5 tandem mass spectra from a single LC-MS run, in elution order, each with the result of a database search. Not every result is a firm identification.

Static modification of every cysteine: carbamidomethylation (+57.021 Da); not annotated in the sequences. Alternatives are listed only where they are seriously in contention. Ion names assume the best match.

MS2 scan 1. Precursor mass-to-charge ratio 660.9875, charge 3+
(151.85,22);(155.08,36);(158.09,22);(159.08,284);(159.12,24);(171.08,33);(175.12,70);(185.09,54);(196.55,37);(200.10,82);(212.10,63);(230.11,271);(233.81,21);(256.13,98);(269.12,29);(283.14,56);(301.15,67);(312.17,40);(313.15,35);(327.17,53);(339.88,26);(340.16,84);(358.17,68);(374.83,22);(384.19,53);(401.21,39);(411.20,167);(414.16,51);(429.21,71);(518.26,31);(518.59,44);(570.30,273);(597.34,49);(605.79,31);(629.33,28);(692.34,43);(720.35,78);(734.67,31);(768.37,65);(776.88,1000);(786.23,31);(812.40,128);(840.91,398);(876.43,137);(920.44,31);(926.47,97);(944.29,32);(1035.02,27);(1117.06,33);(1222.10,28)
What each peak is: int(GP) = 155.08, y1-NH3 = 158.09, b2 = 159.08, int(P(+15.99)G) = 171.08, y1 = 175.12, int(AP(+15.99)) = 185.09, int(GAA) = 200.10, b3-H2O = 212.10, b3 = 230.11, b4-H2O = 283.14, b4 = 301.15, int(AGAP(+15.99)) = 313.15, b5-H2O = 340.16, b5 = 358.17, a6 = 401.21, b6-H2O = 411.20, int(P(+15.99)GQD) = 414.16, b6 = 429.21, y12²⁺ = 570.30, y15²⁺ = 720.35, y16-NH3²⁺ = 768.37, y16²⁺ = 776.88, y17²⁺ = 812.40, y18²⁺ = 840.91, y19²⁺ = 876.43, y10 = 926.47
Plausible peptides: {"TGAAGAP(+15.99)GQDGRP(+15.99)GPP(+15.99)GSVGAR": "very weak"}

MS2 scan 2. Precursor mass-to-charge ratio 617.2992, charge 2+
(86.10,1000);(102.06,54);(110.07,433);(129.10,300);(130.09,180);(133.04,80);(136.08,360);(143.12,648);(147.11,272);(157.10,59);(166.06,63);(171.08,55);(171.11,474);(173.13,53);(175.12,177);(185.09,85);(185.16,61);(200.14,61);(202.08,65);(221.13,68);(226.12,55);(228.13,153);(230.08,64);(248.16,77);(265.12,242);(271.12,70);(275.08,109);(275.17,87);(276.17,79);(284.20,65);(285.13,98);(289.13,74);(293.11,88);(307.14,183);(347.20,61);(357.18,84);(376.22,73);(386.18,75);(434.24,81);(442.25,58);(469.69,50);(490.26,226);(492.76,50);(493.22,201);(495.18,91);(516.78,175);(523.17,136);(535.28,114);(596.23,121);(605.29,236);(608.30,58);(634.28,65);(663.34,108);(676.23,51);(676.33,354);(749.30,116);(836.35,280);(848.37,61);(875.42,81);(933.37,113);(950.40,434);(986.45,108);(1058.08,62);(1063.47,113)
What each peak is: imm(L/I) = 86.10, y1-H2O = 129.10, y1-NH3 = 130.09, imm(C(cam)) = 133.04, a2 = 143.12, y1 = 147.11, b2 = 171.11, y2-H2O = 200.14, int(IN) = 228.13, int(NC) = 275.08, y3 = 275.17, b3 = 284.20, y4 = 376.22, y5 = 490.26, y6 = 605.29, y7 = 676.33, y8 = 836.35, y9-NH3 = 933.37, y9 = 950.40
Plausible peptides: {"AVINCADNTGAK": "very strong"}

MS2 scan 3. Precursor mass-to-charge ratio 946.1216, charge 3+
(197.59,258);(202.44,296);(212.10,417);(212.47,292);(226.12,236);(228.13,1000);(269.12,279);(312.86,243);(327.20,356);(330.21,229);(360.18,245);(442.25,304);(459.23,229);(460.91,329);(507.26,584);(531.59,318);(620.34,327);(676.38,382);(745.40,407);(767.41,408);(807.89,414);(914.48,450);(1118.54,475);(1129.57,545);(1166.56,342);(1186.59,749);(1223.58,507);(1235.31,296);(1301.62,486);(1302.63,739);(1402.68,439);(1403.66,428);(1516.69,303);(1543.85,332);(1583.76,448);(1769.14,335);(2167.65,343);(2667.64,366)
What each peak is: int(PN) = 212.10, int(AGP) = 226.12, int(GPN) = 269.12, y4 = 507.26, y5 = 620.34, b7 = 676.38, b8-H2O = 745.40, y6 = 767.41, y7 = 914.48, y9 = 1129.57, b12 = 1166.56, y10 = 1186.59, b13 = 1223.58, y11 = 1301.62, b14-H2O = 1302.63, y12 = 1402.68
Plausible peptides: {"HTGPGILSM(+15.99)ANAGPNTN(+0.98)GSQFFLCTVK": "strong"}

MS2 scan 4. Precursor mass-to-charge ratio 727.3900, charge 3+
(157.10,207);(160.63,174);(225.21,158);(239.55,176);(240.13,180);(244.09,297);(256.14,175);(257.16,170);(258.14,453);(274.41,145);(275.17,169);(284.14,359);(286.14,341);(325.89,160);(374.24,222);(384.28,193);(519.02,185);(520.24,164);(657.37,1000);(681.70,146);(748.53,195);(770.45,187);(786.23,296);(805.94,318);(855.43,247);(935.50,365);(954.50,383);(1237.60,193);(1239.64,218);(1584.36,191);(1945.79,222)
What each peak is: b2 = 157.10, int(GEG) = 244.09, a3 = 257.16, y2-NH3 = 258.14, y2 = 275.17, int(DAV) = 286.14, y3 = 374.24, y5 = 657.37, y6 = 770.45, y14²⁺ = 805.94
Plausible peptides: {"GVQDAVVGEGTHFLIPWVQK": "strong"}

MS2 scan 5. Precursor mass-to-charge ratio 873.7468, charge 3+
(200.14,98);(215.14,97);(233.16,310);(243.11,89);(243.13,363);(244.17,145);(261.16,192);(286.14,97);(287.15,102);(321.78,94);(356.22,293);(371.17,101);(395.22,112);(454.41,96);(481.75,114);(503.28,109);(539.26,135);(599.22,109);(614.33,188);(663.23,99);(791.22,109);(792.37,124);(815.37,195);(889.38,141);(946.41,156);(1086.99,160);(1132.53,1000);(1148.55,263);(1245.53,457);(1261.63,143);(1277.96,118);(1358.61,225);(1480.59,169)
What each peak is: a2 = 200.14, int(VAD) = 286.14, b9²⁺ = 481.75, b10²⁺ = 539.26, b7 = 792.37, y6 = 815.37, y7 = 946.41, b11 = 1148.55, y10 = 1245.53, b12 = 1261.63, y11 = 1358.61
Plausible peptides: {"NLMHAPQVADAILGNQMFTNYDR": "strong"}

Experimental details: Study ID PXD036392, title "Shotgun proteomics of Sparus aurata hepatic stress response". Taxonomy: Sparus aurata. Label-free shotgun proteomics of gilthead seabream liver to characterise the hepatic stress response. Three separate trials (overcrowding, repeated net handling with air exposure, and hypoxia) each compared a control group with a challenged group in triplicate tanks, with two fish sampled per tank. Sample details: material: liver; trial: net handling; time: 45 days. Protease used: trypsin. These spectra were measured on Q Exactive.